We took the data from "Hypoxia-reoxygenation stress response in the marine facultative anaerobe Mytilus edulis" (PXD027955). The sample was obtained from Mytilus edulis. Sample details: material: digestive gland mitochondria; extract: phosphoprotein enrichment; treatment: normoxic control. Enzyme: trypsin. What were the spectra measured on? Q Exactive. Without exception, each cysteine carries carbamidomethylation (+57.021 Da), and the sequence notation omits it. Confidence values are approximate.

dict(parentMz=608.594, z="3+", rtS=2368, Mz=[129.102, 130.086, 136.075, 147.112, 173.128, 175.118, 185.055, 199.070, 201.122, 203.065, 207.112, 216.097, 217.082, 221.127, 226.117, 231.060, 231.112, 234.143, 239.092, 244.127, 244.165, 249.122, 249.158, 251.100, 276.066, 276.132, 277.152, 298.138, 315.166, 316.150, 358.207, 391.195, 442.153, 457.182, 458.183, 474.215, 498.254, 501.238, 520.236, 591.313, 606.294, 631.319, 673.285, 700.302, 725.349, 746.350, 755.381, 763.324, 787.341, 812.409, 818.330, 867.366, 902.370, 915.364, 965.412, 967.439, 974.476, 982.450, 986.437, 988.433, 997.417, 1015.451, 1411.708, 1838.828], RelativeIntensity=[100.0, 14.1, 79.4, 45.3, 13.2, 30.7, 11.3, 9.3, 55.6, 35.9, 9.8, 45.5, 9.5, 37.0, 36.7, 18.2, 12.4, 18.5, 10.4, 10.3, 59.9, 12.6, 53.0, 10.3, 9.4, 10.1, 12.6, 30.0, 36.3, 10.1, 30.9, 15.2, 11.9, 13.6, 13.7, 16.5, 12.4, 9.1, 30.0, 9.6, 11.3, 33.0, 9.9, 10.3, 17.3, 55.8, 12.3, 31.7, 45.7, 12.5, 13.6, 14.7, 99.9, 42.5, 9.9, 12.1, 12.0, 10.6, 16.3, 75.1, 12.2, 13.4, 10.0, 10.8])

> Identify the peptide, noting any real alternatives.
KGQCPDNDYDCINPK
ID confidence: 0.99

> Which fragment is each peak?
147.112 = y1 | 244.165 = y2 | 358.207 = y3 | 631.319 = y5 | 746.350 = y6 | 474.215 = b4 | 915.364 = b8 | 458.183 = b8++ | 129.102 = y1-H2O | 130.086 = y1-NH3 | 457.182 = b4-NH3 | 442.153 = internal PDND | 136.075 = Y immonium
Probable second peptide in the scan: DSIDSSDTYSK, charge 2, m/z 609.26; its peaks: 203.065 = b2 | 234.143 = y2 | 316.150 = b3 | 498.254 = y4 | 787.341 = y7 | 902.370 = y8 | 1015.451 = y9